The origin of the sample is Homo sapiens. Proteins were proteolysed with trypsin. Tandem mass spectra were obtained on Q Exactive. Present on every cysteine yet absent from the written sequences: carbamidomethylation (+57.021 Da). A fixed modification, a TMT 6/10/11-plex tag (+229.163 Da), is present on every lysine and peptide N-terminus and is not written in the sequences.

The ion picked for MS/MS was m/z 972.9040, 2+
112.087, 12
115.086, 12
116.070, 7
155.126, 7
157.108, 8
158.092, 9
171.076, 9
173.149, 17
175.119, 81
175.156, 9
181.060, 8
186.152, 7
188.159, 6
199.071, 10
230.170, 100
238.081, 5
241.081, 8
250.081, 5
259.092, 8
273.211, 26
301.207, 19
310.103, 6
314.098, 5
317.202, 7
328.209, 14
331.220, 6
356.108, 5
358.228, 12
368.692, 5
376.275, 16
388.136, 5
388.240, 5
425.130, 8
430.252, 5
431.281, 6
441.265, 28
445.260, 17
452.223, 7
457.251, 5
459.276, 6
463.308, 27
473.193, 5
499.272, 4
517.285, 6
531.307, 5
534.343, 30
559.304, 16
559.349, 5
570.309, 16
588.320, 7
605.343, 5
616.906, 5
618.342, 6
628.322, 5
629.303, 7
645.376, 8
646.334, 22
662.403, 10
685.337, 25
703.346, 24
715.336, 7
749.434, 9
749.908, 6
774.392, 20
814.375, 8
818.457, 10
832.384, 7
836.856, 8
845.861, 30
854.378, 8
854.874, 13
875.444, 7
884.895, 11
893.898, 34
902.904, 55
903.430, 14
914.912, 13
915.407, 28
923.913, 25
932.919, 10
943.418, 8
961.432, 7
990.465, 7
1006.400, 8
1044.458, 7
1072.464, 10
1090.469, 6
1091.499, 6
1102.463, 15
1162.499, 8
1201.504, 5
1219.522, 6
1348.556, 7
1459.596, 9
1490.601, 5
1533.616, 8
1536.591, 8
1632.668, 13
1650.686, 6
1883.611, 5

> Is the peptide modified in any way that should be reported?
Yes, the peptide carries phosphorylation on T3.

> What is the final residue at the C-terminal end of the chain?
The residue is arginine (R).

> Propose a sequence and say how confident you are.
AGT[Phospho]EDEEEEEEGRR
Est. probability: 0.99

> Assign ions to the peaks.
imm. R-NH3 112.087
y1-H2O 157.108
y1-NH3 158.092
y1 175.119
whole tag 230.170
a1 273.211
b1 301.207
y2 331.220
b2 358.228
internal EEE 388.136
y3 388.240
b3-H3PO4 441.265
y4-H2O 499.272
y4 517.285
b4-H3PO4 570.309
y5-NH3 629.303
b5-H3PO4 685.337
b6-H3PO4 814.375
b13-H3PO4^2 836.856
precursor-H3PO4^2 923.913
b7-H3PO4 943.418
b8-H3PO4 1072.464
y9 1162.499
b9-H3PO4 1201.504
b11-H3PO4 1459.596

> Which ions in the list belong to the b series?
b1 and b2.

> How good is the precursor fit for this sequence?
The theoretical m/z is 972.9047, which gives an error of -0.7 ppm.